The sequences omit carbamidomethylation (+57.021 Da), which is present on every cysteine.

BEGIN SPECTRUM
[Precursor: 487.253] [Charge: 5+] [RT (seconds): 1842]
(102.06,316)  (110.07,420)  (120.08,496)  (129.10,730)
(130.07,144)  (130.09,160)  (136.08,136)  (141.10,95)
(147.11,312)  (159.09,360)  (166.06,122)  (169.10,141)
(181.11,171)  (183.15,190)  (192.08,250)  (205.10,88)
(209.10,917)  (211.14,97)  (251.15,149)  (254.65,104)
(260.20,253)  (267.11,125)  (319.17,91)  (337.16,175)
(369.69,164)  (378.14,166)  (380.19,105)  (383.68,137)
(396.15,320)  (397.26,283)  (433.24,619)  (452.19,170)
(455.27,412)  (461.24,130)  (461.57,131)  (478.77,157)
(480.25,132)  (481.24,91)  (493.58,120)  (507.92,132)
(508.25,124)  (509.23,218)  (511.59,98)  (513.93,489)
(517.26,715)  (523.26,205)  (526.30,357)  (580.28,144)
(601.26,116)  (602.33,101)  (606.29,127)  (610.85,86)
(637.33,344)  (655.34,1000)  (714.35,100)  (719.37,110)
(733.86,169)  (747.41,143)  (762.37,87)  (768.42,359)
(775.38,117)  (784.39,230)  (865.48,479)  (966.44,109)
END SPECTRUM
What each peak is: 147.11 y(1), 260.20 y(2), 397.26 y(3), 526.30 y(4), 655.34 y(5), 768.42 y(6), 865.48 y(7), 433.24 y(7)++, 209.10 b(2), 337.16 b(3), 452.19 b(4), 580.28 b(5), 383.68 b(6)++, 966.44 b(8), 733.86 b(13)++, 784.39 b(14)++, 523.26 b(14)+++, 129.10 y(1)-H2O, 130.09 y(1)-NH3, 254.65 y(4)-H2O++, 637.33 y(5)-H2O, 319.17 y(5)-H2O++, 775.38 b(14)-H2O++, 181.11 a(2), 141.10 int(PA-CO), 169.10 int(PA), 183.15 int(PL-CO), 205.10 int(FG), 211.14 int(PL), 251.15 int(HL), 267.11 int(EH), 378.14 int(EEH-H2O), 380.19 int(EHL), 396.15 int(EEH), 509.23 int(LEEH), 606.29 int(PLEEH), 719.37 int(PLEEHL), 102.06 imm(E), 110.07 imm(H), 120.08 imm(F), 159.09 imm(W)
Putative peptide: AHQDKWAEKPAFGTPLEEHLK (confidence 0.99)
Modified residues: none; Formula: C111H166N30O32; Share of listed intensity explained: 73%; Cleavages seen: 14 of 20; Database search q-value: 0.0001; Protein: Rho GTPase-activating protein 17 (ARHGAP17, Q68EM7); Protein positions: 239-259; Residues whose order the peaks leave open: A1-H2, A7-E8, K9-G13

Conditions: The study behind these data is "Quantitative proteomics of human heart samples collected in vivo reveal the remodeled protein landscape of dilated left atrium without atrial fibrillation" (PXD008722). The origin of the sample is Homo sapiens. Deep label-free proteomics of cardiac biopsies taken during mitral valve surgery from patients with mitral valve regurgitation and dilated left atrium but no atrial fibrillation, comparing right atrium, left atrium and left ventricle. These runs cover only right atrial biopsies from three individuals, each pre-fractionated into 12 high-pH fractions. Experimental condition: material: right atrium biopsy; clinical group: mitral valve regurgitation; fraction: 7. Digest: trypsin. Spectra were acquired by HCD fragmentation; the instrument was Q Exactive.